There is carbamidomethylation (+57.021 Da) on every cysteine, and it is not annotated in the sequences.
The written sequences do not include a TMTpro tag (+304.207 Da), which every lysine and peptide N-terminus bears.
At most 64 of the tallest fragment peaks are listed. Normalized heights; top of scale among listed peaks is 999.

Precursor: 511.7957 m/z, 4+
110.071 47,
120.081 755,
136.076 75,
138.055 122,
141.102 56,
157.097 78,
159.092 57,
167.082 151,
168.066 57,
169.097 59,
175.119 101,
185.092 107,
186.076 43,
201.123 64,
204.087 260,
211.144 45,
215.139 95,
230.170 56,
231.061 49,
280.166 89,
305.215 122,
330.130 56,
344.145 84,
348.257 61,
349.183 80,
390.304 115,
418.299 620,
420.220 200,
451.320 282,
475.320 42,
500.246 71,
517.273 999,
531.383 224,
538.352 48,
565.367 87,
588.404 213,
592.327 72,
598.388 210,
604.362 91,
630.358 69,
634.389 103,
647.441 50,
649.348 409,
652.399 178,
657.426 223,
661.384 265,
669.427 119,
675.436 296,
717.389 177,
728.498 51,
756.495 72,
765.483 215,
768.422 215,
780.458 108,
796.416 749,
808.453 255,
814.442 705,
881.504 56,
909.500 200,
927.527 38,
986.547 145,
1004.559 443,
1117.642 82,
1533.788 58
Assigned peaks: internal-PA-CO at 141.102; internal-PS-CO at 157.097; internal-PS-H2O at 167.082; internal-PA at 169.097; y1 at 175.119; internal-PS at 185.092; internal-SL at 201.123; internal-LP at 211.144; internal-DD at 231.061; tag ion at 305.215; internal-VDD at 330.130; internal-DDL at 344.145; y3 at 349.183; a1 at 390.304; b1 at 418.299; y4 at 420.220; y5-NH3 at 500.246; y5 at 517.273; b2 at 531.383; b3 at 588.404; y6 at 630.358; a4 at 647.441; b4-H2O at 657.426; b4 at 675.436; y7 at 717.389; b5-H2O at 756.495; y8 at 814.442; y9 at 927.527; b7-H2O at 986.547; b7 at 1004.559; b8 at 1117.642
Candidate peptides:
* LIGSVDDLLPSLPASSR	high
Modified residues: only the fixed ones; Formula: C84[13C]7H155N21[15N]2O29; Precursor error: +0.0 ppm; Matched intensity: 51%; Bond coverage: 13 of 16; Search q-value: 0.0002; Protein: Protein-tyrosine kinase 2-beta (Ptk2b, P70600); Neutral mass: 2043.154 Da

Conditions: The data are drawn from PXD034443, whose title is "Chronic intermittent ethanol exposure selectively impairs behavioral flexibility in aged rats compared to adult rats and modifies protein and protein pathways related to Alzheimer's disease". Derived from Rattus norvegicus. The sample: material: hippocampus; time: young adult (8 weeks old at start); tmt mix: ethanol gavage and water gavage rats; fraction: 11. Enzyme used for proteolysis: trypsin. Note that the instrument was Q Exactive HF.